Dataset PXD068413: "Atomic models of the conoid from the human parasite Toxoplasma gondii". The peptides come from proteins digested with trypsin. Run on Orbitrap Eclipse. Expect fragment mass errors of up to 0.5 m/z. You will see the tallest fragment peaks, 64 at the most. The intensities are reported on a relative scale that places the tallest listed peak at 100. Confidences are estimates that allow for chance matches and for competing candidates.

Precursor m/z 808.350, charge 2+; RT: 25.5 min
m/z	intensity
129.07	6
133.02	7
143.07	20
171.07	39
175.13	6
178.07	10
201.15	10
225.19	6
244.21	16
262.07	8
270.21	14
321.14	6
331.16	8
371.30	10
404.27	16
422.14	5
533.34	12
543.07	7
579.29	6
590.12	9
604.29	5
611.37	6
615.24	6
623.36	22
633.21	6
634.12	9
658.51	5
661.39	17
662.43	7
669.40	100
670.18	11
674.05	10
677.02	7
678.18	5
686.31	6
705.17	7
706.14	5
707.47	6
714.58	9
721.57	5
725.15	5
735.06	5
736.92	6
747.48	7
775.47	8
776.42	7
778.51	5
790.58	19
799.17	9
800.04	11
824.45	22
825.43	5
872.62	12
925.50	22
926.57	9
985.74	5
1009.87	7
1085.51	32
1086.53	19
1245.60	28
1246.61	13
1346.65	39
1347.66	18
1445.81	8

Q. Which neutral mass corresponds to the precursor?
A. Computed: 1614.685 Da. Method: (m/z − 1.00728) × 2.

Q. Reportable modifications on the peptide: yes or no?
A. Yes. On the peptide: carbamidomethylation on C5, carbamidomethylation on C6 and carbamidomethylation on C11.

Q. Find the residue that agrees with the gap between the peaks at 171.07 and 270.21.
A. They sit 99.14 apart, and that matches valine (V) (residue mass 99.07).

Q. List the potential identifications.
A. AVVTC[Carbamidomethyl]C[Carbamidomethyl]TYQEC[Carbamidomethyl]PK - 0.99

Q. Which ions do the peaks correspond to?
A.
y10 1346.65
b2 171.07
y8 1085.51
y9 1245.60
y6 824.45
y9^2+ 623.36
y7 925.50
a2 143.07
y8 iso1 1086.53
y10 iso1 1347.66
y5 661.39
y2 244.21
y3 404.27
b3 270.21
y9 iso1 1246.61
y4 533.34
b4 371.30
y10^2+ 674.05
y7 iso1 926.57
y11-H2O^2+ 714.58
precursor-H2O^2+ 799.17
y5 iso1 662.43
y6 iso1 825.43

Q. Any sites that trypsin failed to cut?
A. No site was missed.

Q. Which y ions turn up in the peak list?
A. y2, y3, y4, y5, y6, y7, y8, y9 and y10.

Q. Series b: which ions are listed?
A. b2, b3 and b4.